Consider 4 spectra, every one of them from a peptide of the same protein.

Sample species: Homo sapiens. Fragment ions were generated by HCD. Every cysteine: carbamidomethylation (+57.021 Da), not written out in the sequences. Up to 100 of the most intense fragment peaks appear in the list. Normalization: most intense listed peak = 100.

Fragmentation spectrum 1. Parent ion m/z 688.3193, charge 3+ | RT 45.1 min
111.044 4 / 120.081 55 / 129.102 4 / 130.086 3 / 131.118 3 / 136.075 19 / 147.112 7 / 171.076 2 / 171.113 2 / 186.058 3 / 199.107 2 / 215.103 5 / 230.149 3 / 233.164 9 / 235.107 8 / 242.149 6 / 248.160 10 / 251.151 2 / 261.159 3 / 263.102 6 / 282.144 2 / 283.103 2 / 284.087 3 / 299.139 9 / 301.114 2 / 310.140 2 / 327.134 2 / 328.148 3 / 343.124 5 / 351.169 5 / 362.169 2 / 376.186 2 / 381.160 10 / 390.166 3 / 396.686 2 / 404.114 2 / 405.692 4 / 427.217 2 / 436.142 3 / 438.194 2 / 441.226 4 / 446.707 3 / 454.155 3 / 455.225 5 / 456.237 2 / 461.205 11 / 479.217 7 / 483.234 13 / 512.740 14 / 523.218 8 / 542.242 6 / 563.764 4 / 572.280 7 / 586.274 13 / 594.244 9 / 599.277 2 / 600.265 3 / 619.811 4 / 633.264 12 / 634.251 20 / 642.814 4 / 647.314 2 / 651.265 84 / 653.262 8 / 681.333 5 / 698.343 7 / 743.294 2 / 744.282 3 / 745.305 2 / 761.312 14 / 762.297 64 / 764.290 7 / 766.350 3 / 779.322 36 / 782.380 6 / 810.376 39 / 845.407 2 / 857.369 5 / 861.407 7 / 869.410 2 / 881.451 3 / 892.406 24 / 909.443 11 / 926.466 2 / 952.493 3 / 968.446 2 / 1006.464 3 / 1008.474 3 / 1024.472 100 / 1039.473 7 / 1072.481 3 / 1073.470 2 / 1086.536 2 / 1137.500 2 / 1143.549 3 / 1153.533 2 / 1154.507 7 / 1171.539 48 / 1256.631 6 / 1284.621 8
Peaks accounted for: 651.265 -> y6 | 779.322 -> y7 | 390.166 -> y7(2+) | 892.406 -> y8 | 446.707 -> y8(2+) | 1039.473 -> y9 | 1154.507 -> y10 | 327.134 -> b2 | 483.234 -> b3 | 681.333 -> b5 | 810.376 -> b6 | 405.692 -> b6(2+) | 909.443 -> b7 | 455.225 -> b7(2+) | 1024.472 -> b8 | 512.740 -> b8(2+) | 1171.539 -> b9 | 586.274 -> b9(2+) | 1284.621 -> b10 | 642.814 -> b10(2+) | 633.264 -> y6-H2O | 634.251 -> y6-NH3 | 761.312 -> y7-H2O | 762.297 -> y7-NH3 | 381.160 -> y7-H2O(2+) | 438.194 -> y8-NH3(2+) | 396.686 -> b6-H2O(2+) | 1006.464 -> b8-H2O | 1153.533 -> b9-H2O | 299.139 -> a2 | 782.380 -> a6 | 881.451 -> a7 | 1143.549 -> a9 | 1256.631 -> a10 | 171.113 -> int(PT-CO) | 199.107 -> int(PT) | 215.103 -> int(VD) | 230.149 -> int(TK) | 233.164 -> int(FL-CO) | 235.107 -> int(DF-CO) | 242.149 -> int(LQ) | 261.159 -> int(FL) | 263.102 -> int(DF) | 301.114 -> int(QGD) | 310.140 -> int(PTE-H2O) | 328.148 -> int(PTE) | 362.169 -> int(VDF) | 376.186 -> int(DFL) | 427.217 -> int(PTEV) | 542.242 -> int(PTEVD) | 120.081 -> imm(F) | 136.075 -> imm(Y)
Best hit: YYRPTEVDFLQGDCTKA (confidence 90%)

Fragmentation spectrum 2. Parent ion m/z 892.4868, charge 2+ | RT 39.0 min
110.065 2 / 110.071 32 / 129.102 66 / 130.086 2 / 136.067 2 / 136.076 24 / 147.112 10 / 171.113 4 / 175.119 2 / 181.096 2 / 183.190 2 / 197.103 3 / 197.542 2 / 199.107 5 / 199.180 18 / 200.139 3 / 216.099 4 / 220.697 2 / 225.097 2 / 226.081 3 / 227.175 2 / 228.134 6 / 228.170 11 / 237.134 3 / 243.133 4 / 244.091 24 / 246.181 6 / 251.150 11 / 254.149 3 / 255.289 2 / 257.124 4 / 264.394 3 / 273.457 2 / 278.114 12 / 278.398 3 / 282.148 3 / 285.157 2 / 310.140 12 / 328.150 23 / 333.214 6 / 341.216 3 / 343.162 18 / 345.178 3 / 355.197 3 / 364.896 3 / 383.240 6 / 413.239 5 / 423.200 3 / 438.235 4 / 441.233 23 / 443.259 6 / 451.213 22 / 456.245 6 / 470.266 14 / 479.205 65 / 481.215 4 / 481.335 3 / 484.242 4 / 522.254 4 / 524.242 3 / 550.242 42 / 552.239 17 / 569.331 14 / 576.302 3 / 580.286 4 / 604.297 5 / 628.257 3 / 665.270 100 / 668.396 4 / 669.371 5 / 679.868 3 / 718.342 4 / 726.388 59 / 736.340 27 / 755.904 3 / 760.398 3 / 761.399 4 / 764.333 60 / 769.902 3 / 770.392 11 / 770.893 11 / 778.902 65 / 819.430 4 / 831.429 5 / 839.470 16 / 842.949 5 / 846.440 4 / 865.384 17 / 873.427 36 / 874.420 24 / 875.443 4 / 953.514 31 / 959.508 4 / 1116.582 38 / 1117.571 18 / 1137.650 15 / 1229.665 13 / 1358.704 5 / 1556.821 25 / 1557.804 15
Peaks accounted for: 147.112 -> y1 | 246.181 -> y2 | 383.240 -> y3 | 470.266 -> y4 | 669.371 -> y6 | 726.388 -> y7 | 839.470 -> y8 | 953.514 -> y9 | 1116.582 -> y10 | 1229.665 -> y11 | 1358.704 -> y12 | 679.868 -> y12(2+) | 1556.821 -> y14 | 778.902 -> y14(2+) | 842.949 -> y15(2+) | 228.170 -> b2 | 668.396 -> b6 | 769.902 -> b14(2+) | 819.430 -> b15(2+) | 129.102 -> y1-H2O | 130.086 -> y1-NH3 | 770.392 -> y14-NH3(2+) | 761.399 -> b14-NH3(2+) | 257.124 -> int(GAQ) | 285.157 -> int(NLG) | 310.140 -> int(PTE-H2O) | 328.150 -> int(PTE) | 441.233 -> int(PTEI) | 456.245 -> int(KPTE) | 604.297 -> int(PTEIY) | 718.342 -> int(PTEIYN) | 110.071 -> imm(H) | 136.076 -> imm(Y) | 770.893 -> y14-NH3(2+) isotope
Best hit: VKPTEIYNLGAQSHVK (confidence 99%)

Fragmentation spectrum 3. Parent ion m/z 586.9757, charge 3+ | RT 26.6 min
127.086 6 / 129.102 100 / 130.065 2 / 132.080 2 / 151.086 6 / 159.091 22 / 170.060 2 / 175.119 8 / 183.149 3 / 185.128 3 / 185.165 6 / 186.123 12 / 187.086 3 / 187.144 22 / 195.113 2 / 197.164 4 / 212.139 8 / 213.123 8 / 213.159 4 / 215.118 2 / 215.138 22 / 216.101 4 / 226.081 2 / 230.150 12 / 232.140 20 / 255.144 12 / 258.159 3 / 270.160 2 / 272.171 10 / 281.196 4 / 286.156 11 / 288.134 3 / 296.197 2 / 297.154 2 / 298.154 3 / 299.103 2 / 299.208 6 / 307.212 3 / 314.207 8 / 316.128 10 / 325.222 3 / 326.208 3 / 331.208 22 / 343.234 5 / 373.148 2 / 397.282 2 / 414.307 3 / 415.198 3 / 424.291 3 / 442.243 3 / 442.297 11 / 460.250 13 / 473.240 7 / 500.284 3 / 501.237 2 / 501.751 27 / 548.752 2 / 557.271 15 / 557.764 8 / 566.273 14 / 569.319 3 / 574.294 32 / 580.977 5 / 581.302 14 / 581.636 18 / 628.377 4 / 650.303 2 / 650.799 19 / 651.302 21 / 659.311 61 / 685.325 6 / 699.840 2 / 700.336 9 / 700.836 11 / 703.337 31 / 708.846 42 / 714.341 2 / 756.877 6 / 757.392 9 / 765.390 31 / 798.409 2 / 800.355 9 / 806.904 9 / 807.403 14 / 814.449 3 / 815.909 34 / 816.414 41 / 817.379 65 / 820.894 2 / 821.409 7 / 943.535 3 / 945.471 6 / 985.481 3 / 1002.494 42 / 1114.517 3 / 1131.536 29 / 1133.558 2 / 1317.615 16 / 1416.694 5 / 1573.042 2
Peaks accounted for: 175.119 -> y1 | 232.140 -> y2 | 331.208 -> y3 | 460.250 -> y4 | 574.294 -> y5 | 703.337 -> y6 | 817.379 -> y7 | 945.471 -> y8 | 473.240 -> y8(2+) | 1002.494 -> y9 | 501.751 -> y9(2+) | 1131.536 -> y10 | 566.273 -> y10(2+) | 1317.615 -> y11 | 659.311 -> y11(2+) | 1416.694 -> y12 | 708.846 -> y12(2+) | 765.390 -> y13(2+) | 815.909 -> y14(2+) | 230.150 -> b2 | 343.234 -> b3 | 442.297 -> b4 | 628.377 -> b5 | 814.449 -> b7 | 442.243 -> y4-H2O | 557.271 -> y5-NH3 | 685.325 -> y6-H2O | 800.355 -> y7-NH3 | 1114.517 -> y10-NH3 | 557.764 -> y10-NH3(2+) | 650.303 -> y11-H2O(2+) | 650.799 -> y11-NH3(2+) | 699.840 -> y12-H2O(2+) | 700.336 -> y12-NH3(2+) | 756.877 -> y13-NH3(2+) | 806.904 -> y14-H2O(2+) | 807.403 -> y14-NH3(2+) | 212.139 -> b2-H2O | 213.123 -> b2-NH3 | 325.222 -> b3-H2O | 326.208 -> b3-NH3 | 424.291 -> b4-H2O | 414.307 -> a4 | 580.977 -> precursor-H2O(3+) | 581.302 -> precursor-NH3(3+) | 185.165 -> int(IV-CO) | 186.123 -> int(GK) | 187.144 -> int(TI-CO) | 213.159 -> int(IV) | 215.138 -> int(TI) | 258.159 -> int(VW-CO) | 286.156 -> int(VW) | 288.134 -> int(WE-CO) | 296.197 -> int(TIV-H2O) | 314.207 -> int(TIV) | 316.128 -> int(WE) | 373.148 -> int(WEG) | 415.198 -> int(VWE) | 500.284 -> int(TIVW) | 159.091 -> imm(W) | 581.636 -> precursor-NH3(3+) isotope | 651.302 -> y11-NH3(2+) isotope | 700.836 -> y12-NH3(2+) isotope | 816.414 -> y14(2+) isotope
Best hit: KTIVWEGKNENEVGR (confidence 99%)

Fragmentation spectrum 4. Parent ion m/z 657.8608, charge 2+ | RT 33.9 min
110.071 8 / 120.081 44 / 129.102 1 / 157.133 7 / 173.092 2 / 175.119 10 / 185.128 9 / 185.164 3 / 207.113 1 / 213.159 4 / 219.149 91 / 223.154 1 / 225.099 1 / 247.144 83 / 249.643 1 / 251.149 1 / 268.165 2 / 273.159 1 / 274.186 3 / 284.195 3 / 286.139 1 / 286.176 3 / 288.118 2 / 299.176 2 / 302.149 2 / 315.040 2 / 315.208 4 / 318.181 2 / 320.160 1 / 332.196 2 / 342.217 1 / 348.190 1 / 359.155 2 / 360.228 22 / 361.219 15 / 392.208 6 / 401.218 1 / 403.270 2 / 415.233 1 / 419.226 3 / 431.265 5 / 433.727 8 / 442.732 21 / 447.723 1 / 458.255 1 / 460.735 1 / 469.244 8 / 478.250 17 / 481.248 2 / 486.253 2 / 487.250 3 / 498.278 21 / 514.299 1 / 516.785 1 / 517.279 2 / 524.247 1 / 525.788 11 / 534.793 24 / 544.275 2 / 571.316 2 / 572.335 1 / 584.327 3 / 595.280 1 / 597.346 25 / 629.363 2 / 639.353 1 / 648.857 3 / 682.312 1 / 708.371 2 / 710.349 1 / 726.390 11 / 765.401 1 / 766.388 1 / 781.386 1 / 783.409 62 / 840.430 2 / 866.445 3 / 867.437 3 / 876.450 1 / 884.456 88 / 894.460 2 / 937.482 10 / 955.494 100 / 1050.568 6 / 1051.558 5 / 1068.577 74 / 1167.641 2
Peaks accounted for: 175.119 -> y1 | 274.186 -> y2 | 361.219 -> y3 | 498.278 -> y4 | 597.346 -> y5 | 726.390 -> y6 | 783.409 -> y7 | 392.208 -> y7(2+) | 884.456 -> y8 | 442.732 -> y8(2+) | 955.494 -> y9 | 478.250 -> y9(2+) | 1068.577 -> y10 | 534.793 -> y10(2+) | 1167.641 -> y11 | 584.327 -> y11(2+) | 247.144 -> b2 | 360.228 -> b3 | 431.265 -> b4 | 481.248 -> y4-NH3 | 708.371 -> y6-H2O | 765.401 -> y7-H2O | 766.388 -> y7-NH3 | 866.445 -> y8-H2O | 867.437 -> y8-NH3 | 433.727 -> y8-H2O(2+) | 937.482 -> y9-H2O | 469.244 -> y9-H2O(2+) | 1050.568 -> y10-H2O | 1051.558 -> y10-NH3 | 525.788 -> y10-H2O(2+) | 342.217 -> b3-H2O | 514.299 -> b5-H2O | 219.149 -> a2 | 403.270 -> a4 | 648.857 -> precursor-H2O(2+) | 157.133 -> int(IA-CO) | 173.092 -> int(AT) | 185.128 -> int(IA) | 185.164 -> int(VI-CO) | 213.159 -> int(VI) | 225.099 -> int(HS) | 268.165 -> int(IAT-H2O) | 284.195 -> int(VIA) | 286.139 -> int(GEV) | 286.176 -> int(IAT) | 288.118 -> int(TGE) | 359.155 -> int(ATGE) | 110.071 -> imm(H) | 120.081 -> imm(F)
Best hit: FVIATGEVHSVR (confidence 99%)

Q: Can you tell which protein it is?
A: GDP-mannose 4,6 dehydratase (GMDS, O60547).

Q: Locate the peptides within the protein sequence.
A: VKPTEIYNLGAQSHVK (100-115), FVIATGEVHSVR (271-282), KTIVWEGKNENEVGR (294-308), YYRPTEVDFLQGDCTKA (323-339).

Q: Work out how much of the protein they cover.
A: The peptides cover 60 of the 372 residues, i.e. 16%.